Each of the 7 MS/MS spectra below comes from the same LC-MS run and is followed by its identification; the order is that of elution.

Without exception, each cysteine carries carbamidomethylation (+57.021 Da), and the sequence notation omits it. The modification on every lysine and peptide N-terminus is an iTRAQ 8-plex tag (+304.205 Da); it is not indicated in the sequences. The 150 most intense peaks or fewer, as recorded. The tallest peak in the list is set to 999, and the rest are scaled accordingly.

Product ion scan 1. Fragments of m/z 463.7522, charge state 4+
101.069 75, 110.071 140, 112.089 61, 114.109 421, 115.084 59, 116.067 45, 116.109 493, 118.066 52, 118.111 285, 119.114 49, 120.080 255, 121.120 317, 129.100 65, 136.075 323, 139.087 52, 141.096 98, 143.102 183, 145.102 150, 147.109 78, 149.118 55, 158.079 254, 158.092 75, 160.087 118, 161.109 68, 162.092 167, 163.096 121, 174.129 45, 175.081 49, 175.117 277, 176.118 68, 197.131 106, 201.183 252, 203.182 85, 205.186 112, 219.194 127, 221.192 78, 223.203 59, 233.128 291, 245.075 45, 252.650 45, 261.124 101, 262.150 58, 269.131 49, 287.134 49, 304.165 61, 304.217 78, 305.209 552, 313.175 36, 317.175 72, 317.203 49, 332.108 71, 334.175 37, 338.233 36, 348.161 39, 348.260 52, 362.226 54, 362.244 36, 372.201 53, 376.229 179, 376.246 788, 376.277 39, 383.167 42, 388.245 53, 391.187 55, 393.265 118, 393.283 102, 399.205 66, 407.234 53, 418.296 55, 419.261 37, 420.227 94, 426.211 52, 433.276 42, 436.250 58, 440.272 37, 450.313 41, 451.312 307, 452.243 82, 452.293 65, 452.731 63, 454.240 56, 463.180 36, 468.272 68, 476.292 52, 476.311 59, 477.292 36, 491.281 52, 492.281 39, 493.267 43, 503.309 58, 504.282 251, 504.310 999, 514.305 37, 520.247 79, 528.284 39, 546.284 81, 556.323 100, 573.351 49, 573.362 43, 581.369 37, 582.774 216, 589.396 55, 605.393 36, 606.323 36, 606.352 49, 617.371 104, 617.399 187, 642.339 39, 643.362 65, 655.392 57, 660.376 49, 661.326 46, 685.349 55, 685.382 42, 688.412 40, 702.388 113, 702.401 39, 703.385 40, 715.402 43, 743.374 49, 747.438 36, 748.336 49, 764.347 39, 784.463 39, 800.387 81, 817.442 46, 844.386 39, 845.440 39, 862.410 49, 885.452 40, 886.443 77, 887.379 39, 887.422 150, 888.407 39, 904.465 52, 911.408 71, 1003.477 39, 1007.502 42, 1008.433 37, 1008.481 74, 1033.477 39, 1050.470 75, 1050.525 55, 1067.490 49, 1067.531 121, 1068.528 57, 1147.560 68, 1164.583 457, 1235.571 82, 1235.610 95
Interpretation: AQLAPYSDELRER 99%
Peak assignments: 112.089 -> immonium R-NH3 | 114.109 -> tag reporter | 116.109 -> tag reporter | 118.111 -> tag reporter | 119.114 -> tag reporter | 121.120 -> tag reporter | 136.075 -> immonium Y | 158.092 -> y1-NH3 | 175.117 -> y1 | 176.118 -> y1 isotope | 287.134 -> y2-NH3 | 304.165 -> y2 | 348.161 -> int PYS | 348.260 -> a1 | 376.246 -> b1 | 452.731 -> y7++ | 476.311 -> a2 | 504.310 -> b2 | 528.284 -> int ELRE | 556.323 -> y4-NH3 | 573.351 -> y4 | 589.396 -> a3 | 617.399 -> b3 | 702.388 -> y5 | 703.385 -> y5 isotope | 800.387 -> y6-NH3 | 886.443 -> y7-H2O | 887.422 -> y7-NH3 | 904.465 -> y7 | 1050.470 -> y8-NH3 | 1067.531 -> y8 | 1068.528 -> y8 isotope | 1147.560 -> y9-NH3 | 1164.583 -> y9 | 1235.610 -> y10

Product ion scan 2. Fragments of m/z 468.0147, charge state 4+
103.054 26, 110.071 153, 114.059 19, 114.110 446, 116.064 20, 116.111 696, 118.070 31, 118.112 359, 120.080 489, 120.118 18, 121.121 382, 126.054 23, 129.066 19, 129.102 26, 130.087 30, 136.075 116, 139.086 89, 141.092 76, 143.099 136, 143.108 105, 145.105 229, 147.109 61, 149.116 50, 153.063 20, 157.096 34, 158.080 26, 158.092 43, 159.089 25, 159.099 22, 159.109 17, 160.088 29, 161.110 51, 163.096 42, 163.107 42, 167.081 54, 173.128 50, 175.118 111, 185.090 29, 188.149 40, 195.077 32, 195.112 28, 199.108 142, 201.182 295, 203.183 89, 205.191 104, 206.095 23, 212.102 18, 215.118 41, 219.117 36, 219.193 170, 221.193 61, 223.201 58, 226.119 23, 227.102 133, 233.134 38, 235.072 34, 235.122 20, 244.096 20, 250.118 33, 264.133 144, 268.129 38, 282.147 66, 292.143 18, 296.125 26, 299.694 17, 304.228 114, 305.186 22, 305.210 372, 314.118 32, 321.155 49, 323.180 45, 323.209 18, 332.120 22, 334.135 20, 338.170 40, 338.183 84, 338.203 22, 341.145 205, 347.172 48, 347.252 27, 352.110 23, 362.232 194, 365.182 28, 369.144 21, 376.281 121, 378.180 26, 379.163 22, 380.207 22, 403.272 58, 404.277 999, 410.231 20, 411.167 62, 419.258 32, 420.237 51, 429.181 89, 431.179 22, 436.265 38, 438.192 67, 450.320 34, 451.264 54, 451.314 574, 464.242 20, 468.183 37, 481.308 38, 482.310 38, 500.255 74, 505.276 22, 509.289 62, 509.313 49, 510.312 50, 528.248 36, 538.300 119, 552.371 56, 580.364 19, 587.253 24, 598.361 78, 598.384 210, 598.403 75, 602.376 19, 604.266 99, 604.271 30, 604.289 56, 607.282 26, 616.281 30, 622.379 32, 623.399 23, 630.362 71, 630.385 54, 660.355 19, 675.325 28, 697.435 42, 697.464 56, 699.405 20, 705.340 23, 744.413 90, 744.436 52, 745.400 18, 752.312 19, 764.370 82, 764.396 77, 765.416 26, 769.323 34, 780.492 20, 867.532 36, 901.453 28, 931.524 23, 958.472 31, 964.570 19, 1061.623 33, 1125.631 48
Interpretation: VPENPPSM[+15.9949]VFK 98%
Peak assignments: 114.110 -> tag reporter | 116.111 -> tag reporter | 118.112 -> tag reporter | 120.118 -> tag reporter | 121.121 -> tag reporter | 299.694 -> y2++ | 305.210 -> whole tag | 341.145 -> int PEN | 376.281 -> a1 | 404.277 -> b1 | 429.181 -> int PPSM[+15.9949] | 451.314 -> y1 | 528.248 -> int PPSM[+15.9949]V | 598.384 -> y2 | 602.376 -> a3 | 630.385 -> b3 | 697.464 -> y3 | 744.413 -> b4 | 780.492 -> y4-CH4SO | 931.524 -> y5 | 964.570 -> y6-CH4SO | 1061.623 -> y7-CH4SO | 1125.631 -> y7

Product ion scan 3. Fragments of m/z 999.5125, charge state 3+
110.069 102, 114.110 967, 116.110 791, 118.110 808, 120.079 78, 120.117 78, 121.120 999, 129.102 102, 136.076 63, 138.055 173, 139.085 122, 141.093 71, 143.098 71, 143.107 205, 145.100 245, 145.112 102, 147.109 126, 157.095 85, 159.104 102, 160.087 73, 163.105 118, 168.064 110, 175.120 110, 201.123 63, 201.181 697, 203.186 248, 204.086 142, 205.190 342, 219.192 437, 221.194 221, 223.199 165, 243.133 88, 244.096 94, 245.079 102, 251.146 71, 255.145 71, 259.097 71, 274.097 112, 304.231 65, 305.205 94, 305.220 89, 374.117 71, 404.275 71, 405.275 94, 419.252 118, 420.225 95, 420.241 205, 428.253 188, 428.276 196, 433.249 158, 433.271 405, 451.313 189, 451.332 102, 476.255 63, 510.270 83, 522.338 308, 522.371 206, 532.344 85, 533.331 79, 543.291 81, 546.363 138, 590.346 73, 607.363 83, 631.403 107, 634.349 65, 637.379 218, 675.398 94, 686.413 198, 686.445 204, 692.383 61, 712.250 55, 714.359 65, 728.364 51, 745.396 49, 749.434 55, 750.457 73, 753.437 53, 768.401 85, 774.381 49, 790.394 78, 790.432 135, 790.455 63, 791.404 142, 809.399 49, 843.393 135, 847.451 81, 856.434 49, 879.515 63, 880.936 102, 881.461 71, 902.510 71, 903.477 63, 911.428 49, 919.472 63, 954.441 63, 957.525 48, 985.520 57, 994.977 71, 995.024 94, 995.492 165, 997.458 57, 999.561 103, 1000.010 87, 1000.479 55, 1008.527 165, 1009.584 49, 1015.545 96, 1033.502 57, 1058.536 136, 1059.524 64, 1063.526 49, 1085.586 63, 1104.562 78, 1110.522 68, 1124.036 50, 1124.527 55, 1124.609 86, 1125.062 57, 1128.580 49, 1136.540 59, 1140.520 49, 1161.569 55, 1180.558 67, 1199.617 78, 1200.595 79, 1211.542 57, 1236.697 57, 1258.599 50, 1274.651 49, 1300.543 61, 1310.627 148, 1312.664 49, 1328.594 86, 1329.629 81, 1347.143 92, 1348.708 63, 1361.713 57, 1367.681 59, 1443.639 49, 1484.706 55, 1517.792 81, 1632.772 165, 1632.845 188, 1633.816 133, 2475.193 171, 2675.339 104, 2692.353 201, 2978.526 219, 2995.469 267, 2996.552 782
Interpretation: QLEDERNSLQDQLDEEIDAK 99%
Peak assignments: 114.110 -> tag reporter | 116.110 -> tag reporter | 118.110 -> tag reporter | 120.117 -> tag reporter | 121.120 -> tag reporter | 405.275 -> a1 | 433.271 -> b1 | 451.313 -> y1 | 546.363 -> b2 | 637.379 -> y3 | 675.398 -> b3 | 750.457 -> y4 | 790.432 -> b4 | 879.515 -> y5 | 880.936 -> b12++ | 919.472 -> b5 | 994.977 -> b14++ | 1058.536 -> b6-NH3 | 1059.524 -> b15++ | 1124.036 -> b16++ | 1161.569 -> y17++ | 1180.558 -> b17++ | 1517.792 -> b10 | 1632.845 -> b11 | 2475.193 -> b18

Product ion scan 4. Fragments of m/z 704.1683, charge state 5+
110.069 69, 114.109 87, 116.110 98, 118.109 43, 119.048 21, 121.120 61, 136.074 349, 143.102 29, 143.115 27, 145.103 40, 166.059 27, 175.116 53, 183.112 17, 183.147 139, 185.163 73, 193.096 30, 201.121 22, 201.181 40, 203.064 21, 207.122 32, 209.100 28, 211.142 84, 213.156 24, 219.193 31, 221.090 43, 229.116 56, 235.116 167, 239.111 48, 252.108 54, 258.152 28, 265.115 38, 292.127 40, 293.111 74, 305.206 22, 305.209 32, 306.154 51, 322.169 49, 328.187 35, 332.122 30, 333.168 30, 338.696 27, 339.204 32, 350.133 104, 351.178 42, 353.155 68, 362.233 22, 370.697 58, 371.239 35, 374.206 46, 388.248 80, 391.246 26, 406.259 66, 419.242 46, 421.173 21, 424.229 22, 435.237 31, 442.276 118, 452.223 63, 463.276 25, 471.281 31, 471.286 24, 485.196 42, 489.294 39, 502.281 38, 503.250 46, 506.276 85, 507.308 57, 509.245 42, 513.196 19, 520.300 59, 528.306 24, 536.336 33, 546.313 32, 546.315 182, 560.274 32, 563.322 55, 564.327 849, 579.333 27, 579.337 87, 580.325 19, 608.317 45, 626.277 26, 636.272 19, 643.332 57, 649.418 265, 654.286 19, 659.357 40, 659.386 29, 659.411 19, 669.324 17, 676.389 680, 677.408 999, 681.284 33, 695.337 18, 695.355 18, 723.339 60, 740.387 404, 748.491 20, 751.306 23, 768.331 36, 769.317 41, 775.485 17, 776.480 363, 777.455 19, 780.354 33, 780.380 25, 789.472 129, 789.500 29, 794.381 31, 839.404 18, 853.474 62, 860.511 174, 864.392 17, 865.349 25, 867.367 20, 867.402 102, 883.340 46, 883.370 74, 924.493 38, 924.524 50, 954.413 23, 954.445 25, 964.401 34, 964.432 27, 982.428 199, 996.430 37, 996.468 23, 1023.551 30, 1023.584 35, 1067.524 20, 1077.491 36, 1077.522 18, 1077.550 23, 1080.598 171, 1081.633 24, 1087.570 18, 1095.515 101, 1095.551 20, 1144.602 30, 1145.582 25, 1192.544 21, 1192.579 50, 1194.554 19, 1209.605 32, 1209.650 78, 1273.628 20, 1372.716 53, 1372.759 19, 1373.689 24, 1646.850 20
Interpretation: TTGIVLDSGDGVTHNVPIYEGYALPHAIM[+15.9949]R 90%
Peak assignments: 110.069 -> immonium H | 114.109 -> tag reporter | 116.110 -> tag reporter | 118.109 -> tag reporter | 121.120 -> tag reporter | 136.074 -> immonium Y | 175.116 -> y1 | 183.112 -> int VT-H2O | 183.147 -> int PI-CO | 193.096 -> int GY-CO | 201.121 -> int VT | 203.064 -> int DS | 211.142 -> int PI | 221.090 -> int GY | 229.116 -> int LD | 239.111 -> int TH | 252.108 -> int HN | 292.127 -> int GYA | 293.111 -> int YE | 306.154 -> int PHA | 322.169 -> y5++ | 328.187 -> int VLD | 332.122 -> int YEG-H2O | 338.696 -> y6-CH4SO++ | 350.133 -> int YEG | 351.178 -> int HNV | 353.155 -> int THN | 370.697 -> y6++ | 371.239 -> y3-CH4SO | 374.206 -> int PIY | 406.259 -> b1 | 419.242 -> int ALPH | 421.173 -> int EGYA | 435.237 -> y3 | 442.276 -> y4-CH4SO | 452.223 -> int VTHN | 489.294 -> b2-H2O | 503.250 -> int PIYE | 506.276 -> y4 | 507.308 -> b2 | 513.196 -> int YEGY | 536.336 -> a3 | 546.315 -> b3-H2O | 560.274 -> int PIYEG | 564.327 -> b3 | 579.337 -> y5-CH4SO | 643.332 -> y5 | 649.418 -> a4 | 659.411 -> b4-H2O | 676.389 -> y6-CH4SO | 677.408 -> b4 | 740.387 -> y6 | 748.491 -> a5 | 776.480 -> b5 | 789.472 -> y7-CH4SO | 853.474 -> y7 | 860.511 -> y8-CH4SO | 924.493 -> y8 | 1080.598 -> y10-CH4SO | 1087.570 -> y9 | 1144.602 -> y10 | 1273.628 -> y11 | 1646.850 -> y14

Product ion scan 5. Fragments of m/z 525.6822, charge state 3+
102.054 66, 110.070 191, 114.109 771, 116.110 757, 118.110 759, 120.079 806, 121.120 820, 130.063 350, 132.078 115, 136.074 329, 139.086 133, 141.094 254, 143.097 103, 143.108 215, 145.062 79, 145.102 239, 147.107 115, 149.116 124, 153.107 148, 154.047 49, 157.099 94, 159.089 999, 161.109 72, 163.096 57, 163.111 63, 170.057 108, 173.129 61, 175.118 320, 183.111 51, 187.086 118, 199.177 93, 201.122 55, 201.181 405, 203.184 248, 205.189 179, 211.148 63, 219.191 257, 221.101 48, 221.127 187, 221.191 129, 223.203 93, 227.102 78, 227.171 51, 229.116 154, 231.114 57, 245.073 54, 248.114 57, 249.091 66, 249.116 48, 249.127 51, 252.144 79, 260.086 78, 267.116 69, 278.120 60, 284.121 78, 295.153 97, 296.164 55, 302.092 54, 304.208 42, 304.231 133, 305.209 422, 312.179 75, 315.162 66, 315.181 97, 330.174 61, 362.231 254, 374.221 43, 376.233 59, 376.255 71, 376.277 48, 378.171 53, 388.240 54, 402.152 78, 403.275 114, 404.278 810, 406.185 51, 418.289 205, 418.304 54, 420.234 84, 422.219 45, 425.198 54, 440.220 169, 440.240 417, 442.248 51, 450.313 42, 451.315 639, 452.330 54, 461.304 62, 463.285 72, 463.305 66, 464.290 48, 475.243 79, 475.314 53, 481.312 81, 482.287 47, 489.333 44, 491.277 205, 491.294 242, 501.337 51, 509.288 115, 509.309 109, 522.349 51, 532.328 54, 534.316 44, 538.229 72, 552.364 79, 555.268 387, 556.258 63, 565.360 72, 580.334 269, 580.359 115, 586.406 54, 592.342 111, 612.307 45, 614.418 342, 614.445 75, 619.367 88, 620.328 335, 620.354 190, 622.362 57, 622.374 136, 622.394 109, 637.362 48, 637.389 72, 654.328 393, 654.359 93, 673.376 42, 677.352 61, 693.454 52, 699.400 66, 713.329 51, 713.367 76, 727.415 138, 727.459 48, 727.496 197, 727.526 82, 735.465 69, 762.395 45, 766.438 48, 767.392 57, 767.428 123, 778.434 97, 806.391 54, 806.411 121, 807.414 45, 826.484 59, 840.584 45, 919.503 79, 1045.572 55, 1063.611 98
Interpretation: IPVLLLGNK 90%
Peak assignments: 114.109 -> tag reporter | 116.110 -> tag reporter | 118.110 -> tag reporter | 121.120 -> tag reporter | 305.209 -> whole tag | 418.289 -> b1 | 451.315 -> y1 | 481.312 -> y6++ | 565.360 -> y2 | 614.418 -> b3 | 622.374 -> y3 | 727.496 -> b4 | 735.465 -> y4 | 840.584 -> b5

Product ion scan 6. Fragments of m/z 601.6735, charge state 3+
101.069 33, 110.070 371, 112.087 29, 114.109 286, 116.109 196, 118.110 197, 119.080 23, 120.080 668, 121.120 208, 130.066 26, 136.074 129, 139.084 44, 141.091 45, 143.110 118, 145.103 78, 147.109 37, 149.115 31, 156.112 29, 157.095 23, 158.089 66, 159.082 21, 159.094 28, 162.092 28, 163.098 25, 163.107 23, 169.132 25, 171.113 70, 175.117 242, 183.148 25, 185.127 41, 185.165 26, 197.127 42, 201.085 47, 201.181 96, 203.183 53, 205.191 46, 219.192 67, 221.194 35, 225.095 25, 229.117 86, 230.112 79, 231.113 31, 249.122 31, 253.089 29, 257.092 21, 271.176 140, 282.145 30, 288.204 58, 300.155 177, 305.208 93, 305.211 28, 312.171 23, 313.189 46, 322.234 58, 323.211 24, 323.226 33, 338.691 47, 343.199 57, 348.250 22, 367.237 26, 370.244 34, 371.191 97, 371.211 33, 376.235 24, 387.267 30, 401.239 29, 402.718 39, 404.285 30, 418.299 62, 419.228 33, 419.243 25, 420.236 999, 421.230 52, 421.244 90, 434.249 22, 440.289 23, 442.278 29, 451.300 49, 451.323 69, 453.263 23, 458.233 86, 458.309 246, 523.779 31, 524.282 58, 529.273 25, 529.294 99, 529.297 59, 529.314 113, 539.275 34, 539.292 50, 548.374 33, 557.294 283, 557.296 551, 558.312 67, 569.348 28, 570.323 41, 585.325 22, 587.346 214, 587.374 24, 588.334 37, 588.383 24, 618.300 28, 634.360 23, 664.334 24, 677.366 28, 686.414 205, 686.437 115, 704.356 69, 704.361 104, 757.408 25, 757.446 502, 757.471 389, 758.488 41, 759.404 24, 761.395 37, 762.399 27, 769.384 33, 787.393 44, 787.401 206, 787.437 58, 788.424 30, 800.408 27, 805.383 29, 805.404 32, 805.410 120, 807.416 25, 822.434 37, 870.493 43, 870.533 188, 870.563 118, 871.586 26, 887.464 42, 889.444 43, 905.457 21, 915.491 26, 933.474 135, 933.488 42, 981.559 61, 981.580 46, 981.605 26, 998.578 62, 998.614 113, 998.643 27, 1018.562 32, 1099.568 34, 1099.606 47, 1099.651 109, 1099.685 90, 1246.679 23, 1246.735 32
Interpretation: DHFTQLAVEAVLR 99%
Peak assignments: 101.069 -> immonium Q | 110.070 -> immonium H | 112.087 -> immonium R-NH3 | 114.109 -> tag reporter | 116.109 -> tag reporter | 118.110 -> tag reporter | 121.120 -> tag reporter | 158.089 -> y1-NH3 | 171.113 -> int AV | 175.117 -> y1 | 185.127 -> int LA | 201.085 -> int EA | 229.117 -> int VE | 230.112 -> int TQ | 231.113 -> int FT-H2O | 249.122 -> int FT | 271.176 -> y2-NH3 | 282.145 -> int AVE-H2O | 288.204 -> y2 | 300.155 -> int AVE | 305.211 -> whole tag | 370.244 -> y3-NH3 | 371.191 -> int AVEA | 387.267 -> y3 | 420.236 -> b1 | 458.233 -> b5-H2O++ | 458.309 -> y4 | 523.779 -> b6++ | 529.297 -> a2 | 539.292 -> b2-H2O | 557.296 -> b2 | 569.348 -> y5-H2O | 570.323 -> y5-NH3 | 587.346 -> y5 | 664.334 -> b9-H2O++ | 686.414 -> y6 | 704.361 -> b3 | 757.446 -> y7 | 787.401 -> b4-H2O | 805.410 -> b4 | 870.533 -> y8 | 933.474 -> b5 | 981.580 -> y9-NH3 | 998.614 -> y9 | 1099.568 -> b7-H2O | 1099.651 -> y10 | 1246.735 -> y11

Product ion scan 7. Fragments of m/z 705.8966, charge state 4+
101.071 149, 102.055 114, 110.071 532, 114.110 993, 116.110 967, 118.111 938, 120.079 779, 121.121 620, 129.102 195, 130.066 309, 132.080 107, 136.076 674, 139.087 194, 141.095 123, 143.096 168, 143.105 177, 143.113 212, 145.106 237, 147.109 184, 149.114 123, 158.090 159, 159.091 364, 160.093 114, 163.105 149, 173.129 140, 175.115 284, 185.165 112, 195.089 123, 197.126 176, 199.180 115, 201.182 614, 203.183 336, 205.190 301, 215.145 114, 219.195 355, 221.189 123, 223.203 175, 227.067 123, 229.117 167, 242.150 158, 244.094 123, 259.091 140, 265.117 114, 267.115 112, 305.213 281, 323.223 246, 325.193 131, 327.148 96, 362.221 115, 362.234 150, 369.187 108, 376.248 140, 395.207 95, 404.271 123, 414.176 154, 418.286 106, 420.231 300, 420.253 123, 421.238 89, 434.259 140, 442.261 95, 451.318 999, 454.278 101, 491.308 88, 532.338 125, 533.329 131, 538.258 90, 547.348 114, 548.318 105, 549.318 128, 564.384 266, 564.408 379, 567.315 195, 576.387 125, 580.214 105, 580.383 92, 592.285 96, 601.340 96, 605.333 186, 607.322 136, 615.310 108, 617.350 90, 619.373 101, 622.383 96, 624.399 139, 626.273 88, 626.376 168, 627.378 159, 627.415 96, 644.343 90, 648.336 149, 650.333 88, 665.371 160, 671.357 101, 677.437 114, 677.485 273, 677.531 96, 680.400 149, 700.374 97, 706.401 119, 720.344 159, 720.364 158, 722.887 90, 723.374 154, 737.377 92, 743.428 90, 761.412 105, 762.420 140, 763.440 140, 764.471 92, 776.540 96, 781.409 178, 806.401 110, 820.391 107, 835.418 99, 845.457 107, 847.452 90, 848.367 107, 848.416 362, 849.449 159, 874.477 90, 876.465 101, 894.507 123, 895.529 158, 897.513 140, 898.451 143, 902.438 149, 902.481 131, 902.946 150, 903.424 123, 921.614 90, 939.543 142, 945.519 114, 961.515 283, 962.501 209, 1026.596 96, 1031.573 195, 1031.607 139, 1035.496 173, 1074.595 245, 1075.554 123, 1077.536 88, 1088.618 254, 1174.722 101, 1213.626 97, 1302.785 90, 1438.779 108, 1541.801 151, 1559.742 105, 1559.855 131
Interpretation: DFLTLHGLQDDEDLQVLLK 99%
Peak assignments: 101.071 -> immonium Q | 102.055 -> immonium E | 110.071 -> immonium H | 114.110 -> tag reporter | 116.110 -> tag reporter | 118.111 -> tag reporter | 121.121 -> tag reporter | 305.213 -> whole tag | 451.318 -> y1 | 564.408 -> y2 | 567.315 -> b2 | 601.340 -> b8++ | 622.383 -> y8-H2O++ | 665.371 -> b9++ | 677.485 -> y3 | 680.400 -> b3 | 722.887 -> b10++ | 763.440 -> b4-H2O | 776.540 -> y4 | 894.507 -> b5 | 902.438 -> b13++ | 902.946 -> b13++ isotope | 1031.573 -> b6 | 1088.618 -> b7 | 1541.801 -> b11-H2O

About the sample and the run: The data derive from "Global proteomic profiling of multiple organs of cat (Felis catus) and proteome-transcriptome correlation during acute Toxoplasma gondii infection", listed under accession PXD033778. The specimen is from Felis catus. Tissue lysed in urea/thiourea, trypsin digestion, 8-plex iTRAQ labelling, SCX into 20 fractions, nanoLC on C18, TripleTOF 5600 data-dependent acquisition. Recorded for this sample: time: 7 days post-infection. Protein cleavage by trypsin. Acquired on TripleTOF 5600.